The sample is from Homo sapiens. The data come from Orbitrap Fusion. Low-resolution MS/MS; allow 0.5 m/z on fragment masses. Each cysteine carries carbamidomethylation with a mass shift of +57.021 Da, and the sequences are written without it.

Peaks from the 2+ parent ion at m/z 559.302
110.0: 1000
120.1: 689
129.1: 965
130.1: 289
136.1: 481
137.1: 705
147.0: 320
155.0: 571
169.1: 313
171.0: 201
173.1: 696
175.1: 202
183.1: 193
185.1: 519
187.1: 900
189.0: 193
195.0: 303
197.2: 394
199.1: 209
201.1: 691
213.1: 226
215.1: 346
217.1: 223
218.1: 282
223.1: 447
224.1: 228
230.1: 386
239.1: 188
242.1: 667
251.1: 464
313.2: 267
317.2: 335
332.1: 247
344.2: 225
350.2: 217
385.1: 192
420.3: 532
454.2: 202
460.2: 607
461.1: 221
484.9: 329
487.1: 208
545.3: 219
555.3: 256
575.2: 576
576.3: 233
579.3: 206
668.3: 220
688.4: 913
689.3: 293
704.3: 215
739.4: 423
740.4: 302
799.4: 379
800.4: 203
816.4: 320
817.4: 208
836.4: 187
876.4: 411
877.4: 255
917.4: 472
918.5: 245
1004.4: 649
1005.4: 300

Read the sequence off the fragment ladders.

Precursor m/z = 559.302, charge = 2+, neutral mass = 1116.589 Da.

y series, reading in from the C-terminus, initial value water plus a proton (19.018):
y? 155.0: +136.0 = a gap that this step does not resolve
y? 242.1: +87.1 = S
y? 313.2: +71.1 = A
y? 460.2: +147.0 = F
y? 575.2: +115.0 = D
y? 688.4: +113.2 = L/I
y? 816.4: +128.0 = K/Q
y? 917.4: +101.0 = T
y? 1004.4: +87.0 = S
From the end of the y ladder to the whole peptide (MH+): 113.2 = L/I

b ladder, read from the N-terminal end, beginning with a proton (1.007):
b2 201.1: +200.1 = perhaps A + E, or L/I + S, or T + V (order unknown)
b? 876.4: +675.3 = a gap that this step does not resolve
The last b ion falls 223.2 short of MH+ minus water, which corresponds to a gap that this step does not resolve

These steps get as far as LST(K/Q)LDFAS<136.0>, leaving the gaps open. L = Leu or Ile.

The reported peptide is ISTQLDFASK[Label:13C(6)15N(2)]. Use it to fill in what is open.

136.0 = K[Label:13C(6)15N(2)] (calculated 136.109)
Total: 1116.591 Da calculated, 1116.589 Da from the precursor.

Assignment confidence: 99%
Annotation: 120.1 is Imm-F; 137.1 is y1-H2O; 155.0 is y1; 173.1 is a2; 183.1 is b2-H2O; 201.1 is b2; 242.1 is y2; 313.2 is y3; 460.2 is y4; 461.1 is y4 M+1; 575.2 is y5; 576.3 is y5 M+1; 688.4 is y6; 689.3 is y6 M+1; 816.4 is y7; 817.4 is y7 M+1; 876.4 is b8; 877.4 is b8 M+1; 917.4 is y8; 918.5 is y8 M+1; 1004.4 is y9; 1005.4 is y9 M+1